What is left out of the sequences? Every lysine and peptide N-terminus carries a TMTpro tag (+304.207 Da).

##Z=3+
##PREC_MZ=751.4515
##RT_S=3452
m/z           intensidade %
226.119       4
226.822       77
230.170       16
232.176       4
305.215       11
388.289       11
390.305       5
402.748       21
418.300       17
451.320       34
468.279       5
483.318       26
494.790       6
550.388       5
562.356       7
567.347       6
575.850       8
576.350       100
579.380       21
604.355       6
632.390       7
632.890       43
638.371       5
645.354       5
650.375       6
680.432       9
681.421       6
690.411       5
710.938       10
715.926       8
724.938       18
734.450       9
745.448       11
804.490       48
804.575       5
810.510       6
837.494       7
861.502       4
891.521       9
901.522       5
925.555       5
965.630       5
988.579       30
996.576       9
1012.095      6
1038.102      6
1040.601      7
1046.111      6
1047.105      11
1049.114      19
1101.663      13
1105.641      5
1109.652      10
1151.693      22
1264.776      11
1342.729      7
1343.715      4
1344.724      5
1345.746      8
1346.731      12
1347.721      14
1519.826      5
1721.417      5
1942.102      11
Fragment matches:
m/z 451.320: y1+
m/z 579.380: y2+
m/z 804.490: y4+
m/z 402.748: y4++
m/z 891.521: y5+
m/z 988.579: y6+
m/z 494.790: y6++
m/z 1101.663: y7+
m/z 418.300: b1+
m/z 965.630: b3+
m/z 483.318: b3++
m/z 1151.693: b5+
m/z 576.350: b5++
m/z 1264.776: b6+
m/z 632.890: b6++
m/z 681.421: b7++
m/z 724.938: b8++
m/z 837.494: b10++
m/z 901.522: b11++
m/z 562.356: y2-NH3+
m/z 690.411: y3-NH3+
m/z 567.347: b5-H2O++
m/z 715.926: b8-H2O++
m/z 390.305: a1+
m/z 745.448: prec-H2O+++
m/z 226.119: PQ internal
m/z 305.215: tag ion
Peptide candidates:
#1 IKDADLPSPQQK, very high
PTMs: only the fixed ones | Formula: C82[13C]21H173N19[15N]6O29 | Explained intensity: 58% | Backbone bonds with an ion: 8 of 11

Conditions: Protein digestion was performed with trypsin. Acquisition instrument: Orbitrap Fusion Lumos.